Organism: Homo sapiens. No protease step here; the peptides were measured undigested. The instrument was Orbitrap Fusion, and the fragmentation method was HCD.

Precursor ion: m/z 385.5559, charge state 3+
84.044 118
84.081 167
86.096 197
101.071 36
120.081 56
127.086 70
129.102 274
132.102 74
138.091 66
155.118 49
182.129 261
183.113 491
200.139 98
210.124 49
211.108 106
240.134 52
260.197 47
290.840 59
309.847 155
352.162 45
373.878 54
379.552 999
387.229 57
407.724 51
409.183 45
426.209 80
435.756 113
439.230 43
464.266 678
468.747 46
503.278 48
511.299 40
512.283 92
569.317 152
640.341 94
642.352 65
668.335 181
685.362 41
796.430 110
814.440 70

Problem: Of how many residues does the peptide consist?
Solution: Number of residues: 10.

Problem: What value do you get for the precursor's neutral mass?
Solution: With 1.00728 as the proton mass, (m/z − 1.00728) × 3 = 1153.646 Da.

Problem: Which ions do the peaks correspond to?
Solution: precursor-H2O+++ (379.552), y8++ (464.266), immonium L/I (86.096), immonium K-NH3 (84.081), y8+++ (309.847), immonium E-H2O (84.044), y7++ (435.756), b2-NH3+ (211.108), a2+ (200.139), b9++ (512.283), int GPDR (426.209), y1+ (132.102), y7+++ (290.840), y6++ (387.229), b2-H2O+ (210.124), b9-H2O++ (503.278), y2+ (260.197), b8-H2O++ (439.230), a1+ (101.071)

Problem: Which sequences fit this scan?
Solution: QVGPDRLEKL (very strong, 99%)